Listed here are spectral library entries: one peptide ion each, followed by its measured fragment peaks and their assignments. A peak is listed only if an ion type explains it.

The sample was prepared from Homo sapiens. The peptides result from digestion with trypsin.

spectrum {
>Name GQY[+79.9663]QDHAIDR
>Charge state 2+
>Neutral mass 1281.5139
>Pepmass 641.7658
| M/Z | intensity | Annotation |
| ----- | ----- | ----- |
| 290.150 | 1 | y2 |
| 403.232 | 2 | y3 |
| 429.119 | 2 | b3 |
| 474.269 | 3 | y4 |
| 611.327 | 4 | y5 |
| 613.255 | 1 | y9^2 |
| 672.203 | 1 | b5 |
| 726.358 | 3 | y6 |
| 854.409 | 2 | y7 |
| 1097.443 | 9 | y8 |
| 1108.405 | 2 | b9 |
| 1207.478 | 2 | y9-H2O |
| 1282.525 | 100 | precursor |
}
Match probability: 0.99

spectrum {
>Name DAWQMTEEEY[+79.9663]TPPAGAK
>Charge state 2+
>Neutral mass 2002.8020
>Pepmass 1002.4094
| M/Z | intensity | Annotation |
| ----- | ----- | ----- |
| 275.176 | 8 | y3 |
| 501.203 | 6 | b4 |
| 540.315 | 59 | y6 |
| 632.247 | 10 | b5 |
| 641.363 | 10 | y7 |
| 733.292 | 10 | b6 |
| 816.334 | 13 | y14^2 |
| 844.331 | 11 | b7-H2O |
| 862.334 | 30 | b7 |
| 884.391 | 30 | y8 |
| 991.375 | 20 | b8 |
| 993.906 | 14 | precursor-NH3^2 |
| 1102.406 | 8 | b9-H2O |
| 1125.466 | 8 | y10-NH3 |
| 1142.468 | 6 | y10 |
| 1363.456 | 10 | b10 |
| 1464.485 | 15 | b11 |
| 2003.812 | 100 | precursor |
}
Match probability: 0.90
Lower-ranked matches: DAWQMTEEEYT[+79.9663]PPAGAK (0.05)

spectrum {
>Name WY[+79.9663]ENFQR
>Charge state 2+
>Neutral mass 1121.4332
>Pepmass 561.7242
| M/Z | intensity | Annotation |
| ----- | ----- | ----- |
| 286.152 | 5 | y2-NH3 |
| 391.163 | 6 | int(ENF) |
| 402.124 | 26 | a2 |
| 430.124 | 9 | b2 |
| 450.246 | 36 | y3 |
| 547.261 | 7 | y4-NH3 |
| 552.721 | 5 | precursor-H2O^2 |
| 553.212 | 100 | precursor-NH3^2 |
| 559.164 | 6 | b3 |
| 564.293 | 13 | y4 |
| 675.317 | 7 | y5-H2O |
| 693.330 | 84 | y5 |
| 919.333 | 17 | y6-NH3 |
| 936.365 | 38 | y6 |
}
Match probability: 0.99

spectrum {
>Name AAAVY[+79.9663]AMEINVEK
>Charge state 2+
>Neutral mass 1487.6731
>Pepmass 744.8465
| M/Z | intensity | Annotation |
| ----- | ----- | ----- |
| 313.189 | 6 | b4 |
| 414.140 | 19 | int(AVY[+79.9663]) |
| 485.180 | 6 | int(AAVY[+79.9663]) |
| 489.269 | 5 | y4 |
| 556.214 | 12 | b5 |
| 602.353 | 29 | y5 |
| 627.254 | 20 | b6 |
| 638.289 | 21 | y10^2 |
| 673.804 | 23 | y11^2 |
| 731.398 | 7 | y6 |
| 862.431 | 22 | y7 |
| 933.472 | 31 | y8 |
| 1176.502 | 66 | y9 |
| 1346.601 | 53 | y11 |
| 1488.679 | 100 | precursor |
}
Match probability: 0.99

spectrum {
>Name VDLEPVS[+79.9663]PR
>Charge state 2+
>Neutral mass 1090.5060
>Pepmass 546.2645
| M/Z | intensity | Annotation |
| ----- | ----- | ----- |
| 272.171 | 18 | y2 |
| 439.168 | 39 | y3 |
| 457.230 | 37 | b4 |
| 537.318 | 100 | y5-H3PO4 |
| 666.356 | 37 | y6-H3PO4 |
| 764.331 | 45 | y6 |
| 779.432 | 16 | y7-H3PO4 |
| 877.415 | 23 | y7 |
| 992.442 | 14 | y8 |
}
Match probability: 0.99